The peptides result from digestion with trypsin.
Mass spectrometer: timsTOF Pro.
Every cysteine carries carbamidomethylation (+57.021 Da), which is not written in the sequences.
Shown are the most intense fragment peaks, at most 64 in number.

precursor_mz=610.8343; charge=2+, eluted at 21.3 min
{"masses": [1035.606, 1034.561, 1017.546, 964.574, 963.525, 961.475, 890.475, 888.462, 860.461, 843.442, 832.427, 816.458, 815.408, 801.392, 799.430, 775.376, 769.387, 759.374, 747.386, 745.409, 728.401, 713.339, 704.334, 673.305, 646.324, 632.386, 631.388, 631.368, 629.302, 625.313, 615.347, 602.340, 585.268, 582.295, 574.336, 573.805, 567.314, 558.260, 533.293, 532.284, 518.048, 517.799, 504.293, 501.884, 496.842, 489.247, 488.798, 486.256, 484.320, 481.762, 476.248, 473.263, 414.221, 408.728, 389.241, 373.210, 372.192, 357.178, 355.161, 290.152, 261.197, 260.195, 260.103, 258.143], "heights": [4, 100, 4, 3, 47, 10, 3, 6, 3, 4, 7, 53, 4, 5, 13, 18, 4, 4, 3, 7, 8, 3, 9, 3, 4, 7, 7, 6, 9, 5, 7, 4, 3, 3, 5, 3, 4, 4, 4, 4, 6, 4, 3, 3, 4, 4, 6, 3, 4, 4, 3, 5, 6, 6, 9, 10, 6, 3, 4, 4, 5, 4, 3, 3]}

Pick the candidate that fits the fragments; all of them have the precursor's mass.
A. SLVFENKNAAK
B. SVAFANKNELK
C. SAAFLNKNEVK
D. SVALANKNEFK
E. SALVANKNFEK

Best fit: B
Matched b and y ions by option: 1 for A, 14 for B, 1 for C, 4 for D and 2 for E.

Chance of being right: 0.99
Marked peaks: y9 = 1034.561 | y7 = 816.458 | y8 = 963.525 | y7-NH3 = 799.430 | y6++ = 373.210 | b9 = 961.475 | y3 = 389.241 | y6-NH3 = 728.401 | y6 = 745.409 | b8 = 832.427 | y5 = 631.368 | y7++ = 408.728 | y8-H2O++ = 473.263 | y9-NH3 = 1017.546 | y10++ = 567.314 | b8-NH3 = 815.408 | y2 = 260.195 | b5 = 476.248 | b3 = 258.143 | y4-NH3 = 486.256